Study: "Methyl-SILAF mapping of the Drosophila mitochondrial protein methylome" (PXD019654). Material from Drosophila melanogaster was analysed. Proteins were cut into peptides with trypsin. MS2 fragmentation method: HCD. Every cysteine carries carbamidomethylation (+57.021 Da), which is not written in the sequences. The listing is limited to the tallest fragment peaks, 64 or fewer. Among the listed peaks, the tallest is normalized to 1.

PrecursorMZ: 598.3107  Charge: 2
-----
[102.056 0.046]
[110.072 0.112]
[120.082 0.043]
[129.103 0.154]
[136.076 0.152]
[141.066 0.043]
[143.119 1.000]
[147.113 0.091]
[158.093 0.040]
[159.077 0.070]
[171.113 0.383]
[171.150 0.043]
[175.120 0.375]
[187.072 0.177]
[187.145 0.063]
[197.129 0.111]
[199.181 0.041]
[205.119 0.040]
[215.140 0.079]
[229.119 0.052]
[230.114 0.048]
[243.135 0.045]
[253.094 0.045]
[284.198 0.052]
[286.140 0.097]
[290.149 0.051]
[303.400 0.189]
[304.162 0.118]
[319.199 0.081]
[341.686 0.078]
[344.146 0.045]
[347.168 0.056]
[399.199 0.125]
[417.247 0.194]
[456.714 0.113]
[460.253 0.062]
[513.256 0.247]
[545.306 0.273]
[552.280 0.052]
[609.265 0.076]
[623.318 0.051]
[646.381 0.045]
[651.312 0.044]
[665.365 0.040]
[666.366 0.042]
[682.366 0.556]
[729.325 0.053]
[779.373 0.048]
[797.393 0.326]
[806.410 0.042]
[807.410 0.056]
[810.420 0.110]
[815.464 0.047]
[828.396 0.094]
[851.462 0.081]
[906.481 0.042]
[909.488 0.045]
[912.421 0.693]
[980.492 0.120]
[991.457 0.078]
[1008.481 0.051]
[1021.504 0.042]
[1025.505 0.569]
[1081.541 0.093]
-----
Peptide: GILDDHQIER
How sure: 99%
Modified residues: none
Precursor error: +6.3 ppm
Intensity explained: 68%
Bonds covered: 8 of 9
Measured neutral mass: 1194.607 Da
Termini: one end was not made by the enzyme
Order not fixed by the main ion series: G1-I2
Assignments:
imm E 102.06
imm H 110.07
a2 143.12
y1-NH3 158.09
b2 171.11
y1 175.12
IE-CO internal 215.14
LD internal 229.12
IE internal 243.14
DH internal 253.09
b3 284.20
y2 304.16
y5²⁺ 341.69
LDD internal 344.15
y6²⁺ 399.20
y3 417.25
y7²⁺ 456.71
y8²⁺ 513.26
y4 545.31
a6 623.32
b6 651.31
y5 682.37
b7 779.37
y6 797.39
y7 912.42
y8-NH3 1008.48
b9 1021.50
y8 1025.51